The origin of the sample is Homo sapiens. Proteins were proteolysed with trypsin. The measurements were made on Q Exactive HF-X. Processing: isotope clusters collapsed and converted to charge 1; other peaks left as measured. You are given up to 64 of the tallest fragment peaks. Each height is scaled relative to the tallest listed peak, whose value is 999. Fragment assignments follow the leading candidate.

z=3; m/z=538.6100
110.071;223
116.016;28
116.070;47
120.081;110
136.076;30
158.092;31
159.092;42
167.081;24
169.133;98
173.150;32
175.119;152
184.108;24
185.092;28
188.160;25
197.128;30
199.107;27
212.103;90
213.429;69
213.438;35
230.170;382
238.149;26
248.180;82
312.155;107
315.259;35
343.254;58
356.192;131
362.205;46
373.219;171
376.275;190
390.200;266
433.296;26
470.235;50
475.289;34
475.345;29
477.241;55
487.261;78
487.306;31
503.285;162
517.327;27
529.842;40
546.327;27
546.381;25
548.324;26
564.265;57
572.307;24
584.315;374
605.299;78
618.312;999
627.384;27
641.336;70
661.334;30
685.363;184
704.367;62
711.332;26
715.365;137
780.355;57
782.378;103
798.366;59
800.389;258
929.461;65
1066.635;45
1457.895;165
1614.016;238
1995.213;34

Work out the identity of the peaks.
y1+ +R (175.119); y3+ +PT (373.219); y4+ +N (487.261); y5+ +P (584.315); y6+ +T (685.363); y7+ +D (800.389); b1+ +[+229.1629]-C[+57.0215] (390.200); b2+ +L (503.285); b3+ +D (618.312); b4+ +P (715.365); b6+ +VD (929.461); y1-NH3+ (158.092); y3-NH3+ (356.192); y4-NH3+ (470.235); y7-H2O+ (782.378); a1+ (362.205); a2+ (475.289); PV-CO internal (169.133); PN-CO internal (184.108); PV internal (197.128); TP internal (199.107); PN internal (212.103); DPV internal (312.155); tag ion (230.170)

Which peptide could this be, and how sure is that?
[+229.1629]-C[+57.0215]LDPVDTPNPTR (confidence 99%)

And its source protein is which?
Antileukoproteinase (SLPI, P03973), residues 72 to 83.

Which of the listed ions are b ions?
b1, b2, b3, b4 and b6.

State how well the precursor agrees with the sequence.
Calculation gives m/z 538.6100, hence an error of 0.0 ppm.